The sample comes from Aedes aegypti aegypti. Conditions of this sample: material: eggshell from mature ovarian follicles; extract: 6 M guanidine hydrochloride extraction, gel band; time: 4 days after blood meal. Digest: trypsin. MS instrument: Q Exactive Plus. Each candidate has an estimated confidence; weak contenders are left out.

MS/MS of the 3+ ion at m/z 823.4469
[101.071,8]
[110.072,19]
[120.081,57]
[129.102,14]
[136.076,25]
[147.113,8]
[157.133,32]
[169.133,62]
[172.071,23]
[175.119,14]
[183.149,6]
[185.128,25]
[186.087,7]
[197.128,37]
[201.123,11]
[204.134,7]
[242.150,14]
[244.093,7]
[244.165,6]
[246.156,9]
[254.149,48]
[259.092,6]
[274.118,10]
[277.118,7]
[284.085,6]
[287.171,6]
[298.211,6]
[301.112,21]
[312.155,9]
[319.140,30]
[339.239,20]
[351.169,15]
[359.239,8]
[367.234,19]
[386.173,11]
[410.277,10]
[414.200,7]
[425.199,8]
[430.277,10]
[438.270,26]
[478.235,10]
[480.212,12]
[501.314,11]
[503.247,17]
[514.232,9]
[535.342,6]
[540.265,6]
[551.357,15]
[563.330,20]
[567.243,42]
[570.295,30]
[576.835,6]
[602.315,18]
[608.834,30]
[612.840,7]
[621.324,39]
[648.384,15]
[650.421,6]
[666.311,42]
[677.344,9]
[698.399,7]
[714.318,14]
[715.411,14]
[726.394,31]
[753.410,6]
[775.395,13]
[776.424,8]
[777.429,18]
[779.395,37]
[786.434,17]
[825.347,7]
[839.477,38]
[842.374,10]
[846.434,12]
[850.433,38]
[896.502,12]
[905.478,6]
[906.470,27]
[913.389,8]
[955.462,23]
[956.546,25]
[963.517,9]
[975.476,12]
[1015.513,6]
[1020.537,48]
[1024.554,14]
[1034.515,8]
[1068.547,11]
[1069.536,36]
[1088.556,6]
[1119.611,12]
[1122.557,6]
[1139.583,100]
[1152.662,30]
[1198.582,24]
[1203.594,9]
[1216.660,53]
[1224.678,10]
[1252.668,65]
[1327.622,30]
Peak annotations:
- y_1, 147.11
- y_2, 204.13
- y_3, 351.17
- y_4, 480.21
- y_5, 567.24
- y_6, 666.31
- y_7, 779.40
- y_8, 850.43
- y_9, 963.52
- y_10, 1020.54
- y_11, 1119.61
- y_12, 1216.66
- y_12++, 608.83
- b_2, 185.13
- b_3, 298.21
- b_5, 563.33
- b_6, 726.39
- b_7, 839.48
- b_8, 896.50
- b_9, 1024.55
- b_10, 1139.58
- b_10++, 570.30
- b_11, 1252.67
- b_14++, 753.41
- y_1-H2O, 129.10
- y_3-CH4SO, 287.17
- y_5-CH4SO, 503.25
- y_6-CH4SO, 602.32
- y_8-CH4SO, 786.43
- y_10-CH4SO, 956.55
- y_12-CH4SO, 1152.66
- y_12-CH4SO++, 576.84
- b_10-NH3, 1122.56
- a_2, 157.13
- a_6, 698.40
- a_11, 1224.68
- int(PV-CO), 169.13
- int(GQ), 186.09
- int(PV), 197.13
- int(IQ), 242.15
- int(QD), 244.09
- int(PVG), 254.15
- int(GQD), 301.11
- int(IPVG), 367.23
- int(LGQD), 414.20
- int(PVGLA), 438.27
- int(PVGLAI), 551.36
- imm(Q), 101.07
- imm(H), 110.07
- imm(Y), 136.08
Peptide call: AIIQHYLGQDIPVGLAIVSEM(+15.99)GK 50%; AILQHYLGQDIPVGLAIVSEM(+15.99)GK 50%
Further peaks fit a co-eluting peptide: NGFEEYEQFAALAR, 2+, precursor 822.89. Ions: b_2 172.07, y_1 175.12, y_2 246.16, b_3 319.14, y_3 359.24, y_4 430.28, y_5 501.31, y_6 648.38, y_8 905.48, y_9 1068.55